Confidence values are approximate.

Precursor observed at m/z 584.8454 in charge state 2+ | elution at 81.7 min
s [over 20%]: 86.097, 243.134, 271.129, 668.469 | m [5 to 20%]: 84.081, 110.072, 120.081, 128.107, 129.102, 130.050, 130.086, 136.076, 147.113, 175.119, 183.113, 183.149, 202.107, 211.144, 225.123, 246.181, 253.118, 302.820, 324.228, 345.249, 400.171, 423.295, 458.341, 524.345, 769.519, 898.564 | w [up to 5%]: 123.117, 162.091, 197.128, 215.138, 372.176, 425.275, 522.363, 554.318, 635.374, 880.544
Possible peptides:
#1 [Acetyl]-DLETPIIVVK [0.70]
#2 something else [0.30]
Neutral mass: 1167.676 Da
Ions assigned: y_1 (147.113), y_2 (246.181), y_3 (345.249), y_6 (668.469), y_7 (769.519), y_8 (898.564), b_2 (271.129), b_3 (400.171), y_1-H2O (129.102), y_1-NH3 (130.086), y_8-H2O (880.544), b_2-H2O (253.118), a_1 (130.050), a_2 (243.134), a_3 (372.176), internal-PI-CO (183.149), internal-PI (211.144), internal-PII (324.228), internal-PIIV (423.295), internal-TPII (425.275), internal-PIIVV (522.363), immonium K-NH3 (84.081), immonium L/I (86.097)

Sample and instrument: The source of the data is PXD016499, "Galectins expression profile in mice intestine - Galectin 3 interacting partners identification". The origin of the sample is Mus musculus. Experimental condition: strain: C57BL/6; material: jejunum enterocytes. Protein cleavage by trypsin. The experiment used HCD for fragmentation.